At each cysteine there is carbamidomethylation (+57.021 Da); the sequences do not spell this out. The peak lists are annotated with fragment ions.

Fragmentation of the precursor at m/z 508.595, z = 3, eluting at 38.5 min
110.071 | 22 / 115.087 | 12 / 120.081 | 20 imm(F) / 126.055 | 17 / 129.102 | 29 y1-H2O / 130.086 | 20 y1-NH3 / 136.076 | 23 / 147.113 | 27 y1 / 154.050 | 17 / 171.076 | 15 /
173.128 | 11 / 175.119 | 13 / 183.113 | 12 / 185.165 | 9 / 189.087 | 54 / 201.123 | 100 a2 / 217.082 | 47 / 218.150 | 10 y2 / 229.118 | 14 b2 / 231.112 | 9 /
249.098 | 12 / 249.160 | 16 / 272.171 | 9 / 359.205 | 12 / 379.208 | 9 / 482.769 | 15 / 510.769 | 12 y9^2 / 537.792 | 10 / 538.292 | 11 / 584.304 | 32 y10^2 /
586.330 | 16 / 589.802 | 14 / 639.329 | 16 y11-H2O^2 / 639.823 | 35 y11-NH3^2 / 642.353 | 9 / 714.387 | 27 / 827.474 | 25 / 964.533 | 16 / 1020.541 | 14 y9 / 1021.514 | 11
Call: DLQFSEIRETSAK (fairly confident)
Modifications: none; Elemental formula: C65H106N18O24; Calculated mass: 1522.7627 Da; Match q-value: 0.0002; Neutral mass: 1522.763 Da

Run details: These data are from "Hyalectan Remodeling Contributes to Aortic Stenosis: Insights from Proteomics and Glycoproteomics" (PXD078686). Sample source (organism): Homo sapiens. Human aortic valve leaflets from heart transplant donors (controls) and from patients with calcific aortic valve disease, the latter split into noncalcified and calcified regions, were profiled by extracellular matrix proteomics to study hyalectan remodelling. This dataset holds the guanidine hydrochloride (core matrisome) extracts. Conditions of this sample: material: aortic valve leaflet; extract: 4 M guanidine hydrochloride extract (core matrisome), deglycosylated. Digestion enzyme: trypsin. Spectra were recorded on Q Exactive HF using HCD fragmentation.